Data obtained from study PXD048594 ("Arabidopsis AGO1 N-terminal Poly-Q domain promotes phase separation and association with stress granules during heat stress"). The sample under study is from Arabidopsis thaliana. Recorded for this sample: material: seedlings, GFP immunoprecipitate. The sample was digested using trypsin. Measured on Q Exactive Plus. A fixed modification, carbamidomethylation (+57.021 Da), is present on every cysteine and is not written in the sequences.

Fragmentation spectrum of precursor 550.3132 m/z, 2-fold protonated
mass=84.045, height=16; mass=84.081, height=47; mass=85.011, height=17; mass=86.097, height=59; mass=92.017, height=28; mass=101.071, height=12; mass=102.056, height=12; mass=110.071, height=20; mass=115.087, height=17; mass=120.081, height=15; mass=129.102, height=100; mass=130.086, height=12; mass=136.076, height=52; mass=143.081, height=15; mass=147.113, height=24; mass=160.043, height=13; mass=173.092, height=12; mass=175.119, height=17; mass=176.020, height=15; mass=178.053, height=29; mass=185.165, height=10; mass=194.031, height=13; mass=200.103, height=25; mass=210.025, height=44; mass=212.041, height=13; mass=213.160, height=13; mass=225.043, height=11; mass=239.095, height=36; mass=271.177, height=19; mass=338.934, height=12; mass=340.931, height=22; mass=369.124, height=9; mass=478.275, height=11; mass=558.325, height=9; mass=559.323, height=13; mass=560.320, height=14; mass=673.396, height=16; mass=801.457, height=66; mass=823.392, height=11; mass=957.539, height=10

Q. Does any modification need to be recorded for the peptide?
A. No, none.

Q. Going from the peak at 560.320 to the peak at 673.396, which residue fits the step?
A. The interval measures 113.076 and matches leucine or isoleucine (L/I), residue mass 113.084.

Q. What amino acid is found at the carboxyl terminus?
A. Arginine, written R.

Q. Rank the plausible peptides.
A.
* AAGVGALQAVSR, probability 0.99

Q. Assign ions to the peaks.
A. 84.045 [immonium Q-NH3]; 86.097 [immonium L/I]; 101.071 [immonium Q]; 115.087 [a2]; 143.081 [b2]; 175.119 [y1]; 200.103 [b3]; 560.320 [y5]; 673.396 [y6]; 801.457 [y8]; 957.539 [y10]